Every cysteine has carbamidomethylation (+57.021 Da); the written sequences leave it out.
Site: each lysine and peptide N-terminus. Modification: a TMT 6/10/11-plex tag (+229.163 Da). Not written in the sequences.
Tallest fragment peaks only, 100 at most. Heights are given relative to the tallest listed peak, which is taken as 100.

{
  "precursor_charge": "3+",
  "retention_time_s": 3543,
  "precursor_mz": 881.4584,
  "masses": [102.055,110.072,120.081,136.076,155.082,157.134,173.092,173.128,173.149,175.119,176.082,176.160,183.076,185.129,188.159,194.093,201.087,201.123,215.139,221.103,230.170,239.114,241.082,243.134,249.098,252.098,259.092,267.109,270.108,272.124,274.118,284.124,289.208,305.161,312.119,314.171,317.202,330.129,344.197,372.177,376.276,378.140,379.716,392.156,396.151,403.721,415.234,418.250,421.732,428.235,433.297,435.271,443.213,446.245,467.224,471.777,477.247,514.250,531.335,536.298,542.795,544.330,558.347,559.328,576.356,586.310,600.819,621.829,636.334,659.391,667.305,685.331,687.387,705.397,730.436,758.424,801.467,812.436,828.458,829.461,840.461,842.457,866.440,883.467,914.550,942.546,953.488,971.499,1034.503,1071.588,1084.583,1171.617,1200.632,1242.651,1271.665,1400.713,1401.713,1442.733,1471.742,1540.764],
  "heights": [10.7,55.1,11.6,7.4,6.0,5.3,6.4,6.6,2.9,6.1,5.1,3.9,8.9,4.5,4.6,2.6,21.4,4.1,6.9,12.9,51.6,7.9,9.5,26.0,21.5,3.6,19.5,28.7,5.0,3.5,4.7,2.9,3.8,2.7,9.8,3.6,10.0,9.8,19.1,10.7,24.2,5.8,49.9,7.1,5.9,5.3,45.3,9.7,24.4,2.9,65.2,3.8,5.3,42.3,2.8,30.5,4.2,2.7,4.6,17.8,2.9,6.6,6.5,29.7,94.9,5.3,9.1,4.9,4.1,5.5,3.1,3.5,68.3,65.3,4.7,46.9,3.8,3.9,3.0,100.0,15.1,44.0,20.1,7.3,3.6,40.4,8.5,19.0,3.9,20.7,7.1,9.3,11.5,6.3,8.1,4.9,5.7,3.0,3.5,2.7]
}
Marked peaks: 376.276 y1 | 433.297 y2 | 576.356 y3 | 705.397 y4 | 842.457 y5 | 421.732 y5^2 | 971.499 y6 | 1084.583 y7 | 542.795 y7^2 | 1171.617 y8 | 586.310 y8^2 | 1242.651 y9 | 621.829 y9^2 | 1442.733 y11 | 317.202 b1 | 446.245 b2 | 559.328 b3 | 687.387 b4 | 758.424 b5 | 829.461 b6 | 942.546 b7 | 1071.588 b8 | 1200.632 b9 | 1271.665 b10 | 1400.713 b11 | 1471.742 b12 | 558.347 y3-H2O | 344.197 y4-H2O^2 | 953.488 y6-H2O | 477.247 y6-H2O^2 | 428.235 b2-H2O | 812.436 b6-NH3 | 1540.764 b13-H2O | 289.208 a1 | 418.250 a2 | 531.335 a3 | 659.391 a4 | 801.467 a6 | 914.550 a7 | 157.134 int. AL-CO | 173.092 int. EA-CO | 173.128 int. SL-CO | 183.076 int. EA-H2O | 185.129 int. AL | 201.087 int. EA | 201.123 int. SL | 215.139 int. EL-CO | 239.114 int. EH-CO | 241.082 int. EE-H2O | 243.134 int. EL | 249.098 int. EH-H2O | 259.092 int. EE | 267.109 int. EH | 272.124 int. AEA | 312.119 int. EEA-H2O | 314.171 int. ALE | 330.129 int. EEA | 372.177 int. LEE | 378.140 int. EHE-H2O | 396.151 int. EHE | 443.213 int. ALEE | 467.224 int. SLEH | 102.055 imm. E | 110.072 imm. H | 230.170 tag ion | 1401.713 b11+i
Peptide candidates:
#1 SELQAALEEAEASLEHEE(me)GK (0.90)
Modified residues: methylation on E18 | Chemical formula: C107[13C]8H186N26[15N]2O42 | Monoisotopic mass: 2641.3489 Da | Mass error: +1.7 ppm | Explained intensity: 79% | Backbone bonds with an ion: 19 of 19 | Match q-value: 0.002 | From protein: Myosin-1 (Myh1, Q5SX40) | Organism: Mus musculus | Observed mass: 2641.353 Da | Residues whose order the peaks leave open: none

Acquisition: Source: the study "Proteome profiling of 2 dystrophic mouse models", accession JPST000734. organism=Mus musculus. Recorded for this sample: strain: C57BL/6 background; material: tibialis anterior muscle; health: mixed: healthy and Duchenne muscular dystrophy models; multiplexed genotypes: wild type, mdx, mdx52 (3 mice each); fraction: IEF fraction 09. The protein sample was treated with trypsin for digestion. Instrument: Q Exactive; fragmentation: HCD.